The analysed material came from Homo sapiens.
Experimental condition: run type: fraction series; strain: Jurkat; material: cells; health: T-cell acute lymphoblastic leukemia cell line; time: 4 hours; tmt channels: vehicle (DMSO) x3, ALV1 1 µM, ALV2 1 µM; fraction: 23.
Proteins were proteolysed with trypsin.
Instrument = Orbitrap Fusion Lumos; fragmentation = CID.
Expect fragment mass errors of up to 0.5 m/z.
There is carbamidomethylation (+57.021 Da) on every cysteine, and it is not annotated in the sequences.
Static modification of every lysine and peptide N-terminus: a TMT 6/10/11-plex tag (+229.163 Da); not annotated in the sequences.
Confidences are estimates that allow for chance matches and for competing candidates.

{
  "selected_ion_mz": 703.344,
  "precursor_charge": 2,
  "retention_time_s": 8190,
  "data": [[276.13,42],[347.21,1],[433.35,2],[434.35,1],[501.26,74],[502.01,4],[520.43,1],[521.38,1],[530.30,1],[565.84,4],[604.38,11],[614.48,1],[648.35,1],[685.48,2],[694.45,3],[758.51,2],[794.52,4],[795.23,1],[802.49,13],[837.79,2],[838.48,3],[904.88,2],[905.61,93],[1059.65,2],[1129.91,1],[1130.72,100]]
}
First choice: TCLPGFPGAPC [0.99]
Modifications: only the fixed ones
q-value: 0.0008
Protein match: Host cell factor 1 (HCFC1, P51610)
Species: Homo sapiens
Cleavage: one end was not made by the enzyme
Residues whose order the peaks leave open: T1-L3, P4-G5, P7-G8, P10-C11
Assignments: y2 (276.13); y3 (347.21); y5 (501.26); b3 (604.38); precursor-H2O(2+) (694.45); b5 (758.51); y8 (802.49); b6 (905.61); b8 (1059.65); b9 (1130.72)